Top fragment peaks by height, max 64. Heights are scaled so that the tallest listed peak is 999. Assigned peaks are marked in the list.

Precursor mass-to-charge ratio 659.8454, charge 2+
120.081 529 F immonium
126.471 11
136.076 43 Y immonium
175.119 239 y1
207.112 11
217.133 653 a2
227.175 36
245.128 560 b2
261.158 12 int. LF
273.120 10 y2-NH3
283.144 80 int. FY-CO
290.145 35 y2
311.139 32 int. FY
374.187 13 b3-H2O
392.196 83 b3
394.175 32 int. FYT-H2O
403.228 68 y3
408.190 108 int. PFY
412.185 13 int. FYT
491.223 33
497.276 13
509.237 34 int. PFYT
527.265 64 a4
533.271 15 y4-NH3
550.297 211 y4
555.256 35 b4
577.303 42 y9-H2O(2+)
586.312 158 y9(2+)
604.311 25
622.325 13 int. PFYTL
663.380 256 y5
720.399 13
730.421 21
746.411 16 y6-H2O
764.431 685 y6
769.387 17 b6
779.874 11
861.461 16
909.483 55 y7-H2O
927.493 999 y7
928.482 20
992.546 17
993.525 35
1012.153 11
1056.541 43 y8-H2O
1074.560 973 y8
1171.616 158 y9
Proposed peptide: FPFYTLFLDR - confident
Modified residues: none
Chemical formula: C67H91N13O15
Monoisotopic mass: 1317.6758 Da
Explained intensity: 96%
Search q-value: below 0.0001

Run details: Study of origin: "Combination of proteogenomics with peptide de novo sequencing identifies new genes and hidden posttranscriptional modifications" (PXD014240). Sample source (organism): Sordaria macrospora. Sample details: strain: R19027 (wild type); genotype: wild type; genome: PRJNA391581; material: mycelium; time: 7 days; medium: BMM liquid medium; method: trypsin digestion, pH 8. The peptides come from proteins digested with trypsin.